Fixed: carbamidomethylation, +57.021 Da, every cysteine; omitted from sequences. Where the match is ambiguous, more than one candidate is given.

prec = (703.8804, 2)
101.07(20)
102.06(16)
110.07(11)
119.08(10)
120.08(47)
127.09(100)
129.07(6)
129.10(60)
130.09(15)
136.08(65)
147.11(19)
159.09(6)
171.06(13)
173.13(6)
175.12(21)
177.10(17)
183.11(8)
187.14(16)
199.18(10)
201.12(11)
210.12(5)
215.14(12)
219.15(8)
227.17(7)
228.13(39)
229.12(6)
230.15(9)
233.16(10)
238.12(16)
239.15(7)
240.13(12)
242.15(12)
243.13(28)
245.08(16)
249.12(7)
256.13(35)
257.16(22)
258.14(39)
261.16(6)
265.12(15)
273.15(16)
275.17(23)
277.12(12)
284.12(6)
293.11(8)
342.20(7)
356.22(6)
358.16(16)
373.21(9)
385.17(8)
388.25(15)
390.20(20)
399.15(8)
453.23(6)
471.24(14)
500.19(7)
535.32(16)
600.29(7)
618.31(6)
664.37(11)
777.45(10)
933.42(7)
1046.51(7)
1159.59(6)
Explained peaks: 147.11 = y1, 275.17 = y2, 388.25 = y3, 535.32 = y4, 664.37 = y5, 777.45 = y6, 273.15 = b2, 129.10 = y1-H2O, 130.09 = y1-NH3, 257.16 = y2-H2O, 258.14 = y2-NH3, 256.13 = b2-NH3, 385.17 = b3-NH3, 500.19 = b4-NH3, 342.20 = DII internal, 356.22 = IIE internal, 358.16 = EDI internal, 390.20 = IEF internal, 471.24 = EDII internal, 101.07 = immonium Q, 102.06 = immonium E, 120.08 = immonium F
Plausible peptides:
1) TK[Carbamyl]EDIIEFIQK: 65%
2) [Carbamyl]-TKEDIIEFIQK: 20%
The peaks do not settle the modification site.
Observed mass: 1405.746 Da

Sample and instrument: Proteolytic enzyme: trypsin. Fragmentation was carried out by HCD.